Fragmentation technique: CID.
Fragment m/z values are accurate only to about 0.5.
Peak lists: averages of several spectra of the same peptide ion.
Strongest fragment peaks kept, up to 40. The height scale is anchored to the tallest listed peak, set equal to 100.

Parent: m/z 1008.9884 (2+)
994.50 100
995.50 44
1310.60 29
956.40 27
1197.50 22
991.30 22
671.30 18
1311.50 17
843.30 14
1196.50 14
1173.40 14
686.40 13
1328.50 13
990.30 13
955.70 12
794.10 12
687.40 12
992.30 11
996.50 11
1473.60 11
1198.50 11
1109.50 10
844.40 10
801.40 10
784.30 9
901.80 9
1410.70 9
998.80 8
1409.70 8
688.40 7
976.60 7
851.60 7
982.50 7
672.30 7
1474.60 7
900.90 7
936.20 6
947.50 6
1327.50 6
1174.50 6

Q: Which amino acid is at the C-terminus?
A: That is lysine (K).

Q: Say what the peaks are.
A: 671.30 = y6; 784.30 = y7 +I; 994.50 = y9 +PL; 1109.50 = y10 +D; 1196.50 = y11 +S; 1310.60 = y12 +N; 1473.60 = y13 +Y; 794.10 = y14++ +L; 851.60 = y15++ +D; 900.90 = y16++ +V; 976.60 = y9-H2O; 956.40 = y17-H2O++; 1328.50 = b12-H2O; 672.30 = y6 isotope; 995.50 = y9 isotope; 1311.50 = y12 isotope; 1474.60 = y13 isotope

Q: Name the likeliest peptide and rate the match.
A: SEVDLYNSDPLIC[Carbamidomethyl]HAGVK (near certain)

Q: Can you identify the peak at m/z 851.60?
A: m/z 851.60 = y15++; the last 15 residues (DLYNSDPLICHAGVK), charge 2+.